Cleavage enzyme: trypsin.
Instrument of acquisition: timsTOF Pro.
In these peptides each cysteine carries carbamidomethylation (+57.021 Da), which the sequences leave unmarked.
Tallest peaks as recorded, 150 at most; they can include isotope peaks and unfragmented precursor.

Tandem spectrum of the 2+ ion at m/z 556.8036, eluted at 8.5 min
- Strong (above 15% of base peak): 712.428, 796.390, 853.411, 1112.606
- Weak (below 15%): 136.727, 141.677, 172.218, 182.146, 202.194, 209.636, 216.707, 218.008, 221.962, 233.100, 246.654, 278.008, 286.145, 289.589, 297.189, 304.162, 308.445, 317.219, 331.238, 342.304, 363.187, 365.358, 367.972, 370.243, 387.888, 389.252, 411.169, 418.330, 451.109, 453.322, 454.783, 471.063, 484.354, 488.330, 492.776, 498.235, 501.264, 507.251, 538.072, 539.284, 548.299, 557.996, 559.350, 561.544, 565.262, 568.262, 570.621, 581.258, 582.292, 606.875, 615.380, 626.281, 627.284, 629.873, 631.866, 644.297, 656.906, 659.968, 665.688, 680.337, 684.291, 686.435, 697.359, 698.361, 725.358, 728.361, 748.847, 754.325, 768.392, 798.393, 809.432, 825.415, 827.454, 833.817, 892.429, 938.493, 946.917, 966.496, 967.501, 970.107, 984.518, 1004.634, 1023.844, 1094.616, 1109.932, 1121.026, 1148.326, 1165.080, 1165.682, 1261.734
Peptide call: ERDPQVAGLK
Confidence: very strong, 99%
PTMs: none
Share of listed intensity explained: 68%
Cleavages seen: 8 of 9
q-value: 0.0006
Observed mass: 1111.593 Da
Peak assignments:
317.22,y3
615.38,y6
712.43,y7
827.45,y8
286.15,b2
498.24,b4
626.28,b5
725.36,b6
363.19,b6(2+)
796.39,b7
853.41,b8
966.50,b9
370.24,y4-H2O
809.43,y8-H2O
697.36,a6
768.39,a7
825.42,a8
548.30,precursor-NH3(2+)
1112.61,precursor
627.28,b5+i
698.36,a6+i
967.50,b9+i